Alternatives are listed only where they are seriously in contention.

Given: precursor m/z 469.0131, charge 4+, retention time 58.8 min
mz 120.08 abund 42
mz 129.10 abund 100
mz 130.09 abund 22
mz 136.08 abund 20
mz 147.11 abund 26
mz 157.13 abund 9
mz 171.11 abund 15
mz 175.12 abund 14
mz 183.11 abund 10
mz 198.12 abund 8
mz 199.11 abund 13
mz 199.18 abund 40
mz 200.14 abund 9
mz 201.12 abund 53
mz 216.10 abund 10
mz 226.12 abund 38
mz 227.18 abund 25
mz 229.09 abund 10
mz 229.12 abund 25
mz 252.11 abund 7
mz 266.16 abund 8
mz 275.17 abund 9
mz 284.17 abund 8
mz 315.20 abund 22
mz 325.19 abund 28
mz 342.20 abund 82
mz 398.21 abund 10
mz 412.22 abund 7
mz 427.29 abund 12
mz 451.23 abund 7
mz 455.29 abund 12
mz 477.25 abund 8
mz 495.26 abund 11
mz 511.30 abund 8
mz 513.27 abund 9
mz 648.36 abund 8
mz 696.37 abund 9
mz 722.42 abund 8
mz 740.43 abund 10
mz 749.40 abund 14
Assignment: IIDLISQNNITHLNHK
Match confidence: near certain
Mods: none
Theoretical neutral mass: 1872.0217 Da
Precursor mass error: +0.8 ppm
Matched intensity: 48%
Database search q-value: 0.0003
Protein: Sugar 3,4-ketoisomerase QdtA cupin domain-containing protein (TDE_1424, Q73MT3)
Position in protein: 10-25
Organism: Treponema denticola
Order taken from the database: I5-I10
Peak assignments: 129.10 y1-H2O | 130.09 y1-NH3 | 147.11 y1 | 199.18 a2 | 227.18 b2 | 266.16 y2-H2O | 284.17 y2 | 342.20 b3 | 398.21 y3 | 427.29 a4 | 455.29 b4 | 511.30 y4 | 648.36 y5 | 749.40 y6

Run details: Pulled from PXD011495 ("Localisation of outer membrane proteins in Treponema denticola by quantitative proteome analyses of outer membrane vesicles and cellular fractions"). Source organism: Treponema denticola ATCC 35405. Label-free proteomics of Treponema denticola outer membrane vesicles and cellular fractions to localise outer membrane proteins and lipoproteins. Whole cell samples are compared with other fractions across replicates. Conditions of this sample: strain: ATCC 35405. The peptides result from digestion with trypsin. The experiment used Q Exactive as its mass spectrometer.